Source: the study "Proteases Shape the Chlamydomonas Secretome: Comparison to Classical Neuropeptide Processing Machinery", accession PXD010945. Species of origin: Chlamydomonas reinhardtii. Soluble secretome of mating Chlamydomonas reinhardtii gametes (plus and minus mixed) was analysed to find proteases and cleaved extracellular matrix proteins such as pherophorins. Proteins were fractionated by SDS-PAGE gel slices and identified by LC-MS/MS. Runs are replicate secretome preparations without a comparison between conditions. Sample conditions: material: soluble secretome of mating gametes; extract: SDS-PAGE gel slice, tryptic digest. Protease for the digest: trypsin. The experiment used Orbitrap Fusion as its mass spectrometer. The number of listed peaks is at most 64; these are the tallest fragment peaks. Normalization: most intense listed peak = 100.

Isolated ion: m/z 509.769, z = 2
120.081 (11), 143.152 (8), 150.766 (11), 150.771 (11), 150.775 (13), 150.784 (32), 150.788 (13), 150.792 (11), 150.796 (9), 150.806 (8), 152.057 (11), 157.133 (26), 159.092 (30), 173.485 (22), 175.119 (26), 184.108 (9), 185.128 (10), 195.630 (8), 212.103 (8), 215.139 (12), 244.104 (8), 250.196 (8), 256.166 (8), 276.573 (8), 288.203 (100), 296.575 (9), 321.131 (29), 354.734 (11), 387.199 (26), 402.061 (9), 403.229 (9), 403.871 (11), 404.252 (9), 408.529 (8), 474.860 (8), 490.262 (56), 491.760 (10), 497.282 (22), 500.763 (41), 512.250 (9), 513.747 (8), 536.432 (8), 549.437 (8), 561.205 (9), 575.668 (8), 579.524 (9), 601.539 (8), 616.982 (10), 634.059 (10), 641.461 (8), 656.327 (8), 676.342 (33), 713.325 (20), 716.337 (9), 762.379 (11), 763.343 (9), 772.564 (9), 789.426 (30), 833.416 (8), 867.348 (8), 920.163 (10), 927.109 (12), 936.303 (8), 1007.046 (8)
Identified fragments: imm W 159.092; y(1) 175.119; b(2)-H2O 212.103; y(2) 288.203; y(3) 403.229; y(4) 490.262; precursor-H2O(2+) 500.763; b(4)-NH3 512.250; y(5) 676.342; b(6)-H2O 713.325; y(6) 789.426
Possible peptides:
1. QTLWSDIR (99%)
Modified residues: none | Formula: C45H71N13O14 | Theoretical neutral mass: 1017.5243 Da | Explained intensity: 38% | Precursor neutral mass: 1017.523 Da | Residues the ladder does not order: Q1-T2
Likely interfering peptide: ALAFIDPDR, charge 2, m/z 509.27; its peaks: b(2) 185.128; b(3) 256.166; y(3) 387.199; y(6) 762.379; y(7) 833.416